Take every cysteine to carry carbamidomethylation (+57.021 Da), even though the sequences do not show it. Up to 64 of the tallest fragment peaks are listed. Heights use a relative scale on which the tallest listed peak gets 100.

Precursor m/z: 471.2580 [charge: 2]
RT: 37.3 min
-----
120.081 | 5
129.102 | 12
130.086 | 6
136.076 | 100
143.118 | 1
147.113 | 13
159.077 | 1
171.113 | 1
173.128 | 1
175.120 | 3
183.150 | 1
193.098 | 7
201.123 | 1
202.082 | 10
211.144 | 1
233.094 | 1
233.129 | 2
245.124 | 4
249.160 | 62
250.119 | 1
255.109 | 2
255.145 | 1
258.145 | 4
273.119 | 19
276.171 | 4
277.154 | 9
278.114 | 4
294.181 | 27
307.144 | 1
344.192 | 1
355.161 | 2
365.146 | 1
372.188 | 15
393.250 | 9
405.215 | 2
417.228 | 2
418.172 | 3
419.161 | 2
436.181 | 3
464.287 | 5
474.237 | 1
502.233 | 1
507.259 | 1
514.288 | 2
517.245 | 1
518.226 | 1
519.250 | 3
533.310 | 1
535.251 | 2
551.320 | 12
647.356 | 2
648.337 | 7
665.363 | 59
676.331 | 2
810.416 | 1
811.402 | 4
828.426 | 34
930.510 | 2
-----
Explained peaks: y1 +K 147.113, y2 +F 294.181, y3 +V 393.250, y4 +A 464.287, y5 +S 551.320, y6 +N 665.363, y7 +Y 828.426, b2 +LY 277.154, b6 648.337, y1-H2O 129.102, y1-NH3 130.086, y2-H2O 276.171, y5-H2O 533.310, y6-H2O 647.356, y7-H2O 810.416, y7-NH3 811.402, a2 249.160, internal AV-CO 143.118, internal SA 159.077, internal AV 171.113, internal NS 202.082, internal YN-CO 250.119, internal NSA-H2O 255.109, internal SAV 258.145, internal NSA 273.119, internal YN 278.114, internal YNS 365.146, internal NSAV 372.188, internal SAVF 405.215, internal YNSA 436.181, F immonium 120.081, Y immonium 136.076
Proposed peptides: {"LYNSAVFK": "99%"}
Calculated monoisotopic mass: 940.5018 Da
Precursor error: -0.4 ppm
Intensity explained: 90%
Bonds covered: 7 of 7
Protein match: Uncharacterized protein (LOC127362983, A0A8C4DQW5)
Protein positions: 44-51
Organism: Dicentrarchus labrax
Observed mass: 940.501 Da

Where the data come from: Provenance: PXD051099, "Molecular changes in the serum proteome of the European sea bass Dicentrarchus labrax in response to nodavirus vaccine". The sample was obtained from Dicentrarchus labrax. Conditions of this sample: material: blood serum. Proteolysis: trypsin. The experiment used Orbitrap Exploris 480 as its mass spectrometer.